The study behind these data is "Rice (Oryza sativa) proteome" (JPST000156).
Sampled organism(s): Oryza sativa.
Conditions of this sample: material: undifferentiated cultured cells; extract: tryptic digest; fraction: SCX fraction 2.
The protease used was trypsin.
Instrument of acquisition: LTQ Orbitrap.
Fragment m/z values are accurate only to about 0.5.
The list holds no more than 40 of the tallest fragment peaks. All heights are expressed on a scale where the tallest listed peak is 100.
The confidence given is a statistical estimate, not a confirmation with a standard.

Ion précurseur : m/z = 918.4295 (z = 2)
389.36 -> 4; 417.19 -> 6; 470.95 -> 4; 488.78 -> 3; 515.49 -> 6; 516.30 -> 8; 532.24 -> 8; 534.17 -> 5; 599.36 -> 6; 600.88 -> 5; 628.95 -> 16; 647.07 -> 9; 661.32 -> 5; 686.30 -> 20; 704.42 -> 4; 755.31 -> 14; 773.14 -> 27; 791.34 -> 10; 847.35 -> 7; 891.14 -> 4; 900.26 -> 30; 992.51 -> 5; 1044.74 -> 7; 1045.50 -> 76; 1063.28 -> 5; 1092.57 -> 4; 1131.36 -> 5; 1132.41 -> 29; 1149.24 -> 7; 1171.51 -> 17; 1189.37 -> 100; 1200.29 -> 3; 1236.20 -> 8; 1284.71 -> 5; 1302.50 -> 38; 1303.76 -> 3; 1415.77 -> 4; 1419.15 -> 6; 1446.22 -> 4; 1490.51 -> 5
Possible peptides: {"EGSFLLGSPTWEDAGGGR": "firm, 99%"}
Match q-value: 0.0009; Observed mass: 1834.844 Da
Peaks accounted for: 417.19 [y5]; 516.30 [b5-H2O]; 532.24 [y6]; 534.17 [b5]; 647.07 [b6]; 661.32 [y7]; 686.30 [b7-H2O]; 704.42 [b7]; 773.14 [b8-H2O or y15-H2O++]; 791.34 [b8]; 847.35 [y8]; 1045.50 [y10]; 1132.41 [y11]; 1171.51 [y12-H2O]; 1189.37 [y12]; 1284.71 [y13-H2O]; 1302.50 [y13]; 1415.77 [y14]; 1490.51 [b14]